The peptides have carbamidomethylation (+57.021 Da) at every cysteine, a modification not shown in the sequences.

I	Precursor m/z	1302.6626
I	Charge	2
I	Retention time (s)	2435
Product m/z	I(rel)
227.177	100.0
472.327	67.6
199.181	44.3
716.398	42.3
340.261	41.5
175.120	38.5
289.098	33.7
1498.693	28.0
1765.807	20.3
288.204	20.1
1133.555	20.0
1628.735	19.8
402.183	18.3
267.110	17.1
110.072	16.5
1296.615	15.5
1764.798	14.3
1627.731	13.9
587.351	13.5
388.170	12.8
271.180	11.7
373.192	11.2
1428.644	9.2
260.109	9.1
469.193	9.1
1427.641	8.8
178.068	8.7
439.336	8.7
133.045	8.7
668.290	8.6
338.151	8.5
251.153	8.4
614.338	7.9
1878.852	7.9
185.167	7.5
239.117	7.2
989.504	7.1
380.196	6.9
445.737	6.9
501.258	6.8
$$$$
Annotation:
175.120 → y(1)
288.204 → y(2)
472.327 → y(4)
587.351 → y(5)
716.398 → y(6)
989.504 → y(9)
1133.555 → y(11)
1296.615 → y(12)
1498.693 → y(14)
1627.731 → y(15)
1764.798 → y(16)
227.177 → b(2)
340.261 → b(3)
271.180 → y(2)-NH3
199.181 → a(2)
239.117 → internal-HE-CO
251.153 → internal-LH
260.109 → internal-VC
267.110 → internal-HE
289.098 → internal-CQ
373.192 → internal-LVC
380.196 → internal-LHE
388.170 → internal-VCQ
402.183 → internal-CQL
110.072 → H immonium
133.045 → C(cam) immonium
1628.735 → y(15) 13C
1765.807 → y(16) 13C
ID: LLLVCQLHEAMYGSGTDEDALIR
Confidence in the match: confident
Mods: only the fixed ones | Theoretical neutral mass: 2603.2724 Da | Matched intensity: 87% | Cleavages seen: 13 of 22 | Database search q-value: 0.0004

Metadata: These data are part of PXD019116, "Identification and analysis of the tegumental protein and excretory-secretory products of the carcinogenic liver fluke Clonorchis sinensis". Species listed for the study: Rattus norvegicus and Clonorchis sinensis. Recorded for this sample: time: adult stage. Proteins were proteolysed with trypsin. The mass spectrometer was LTQ Orbitrap Elite.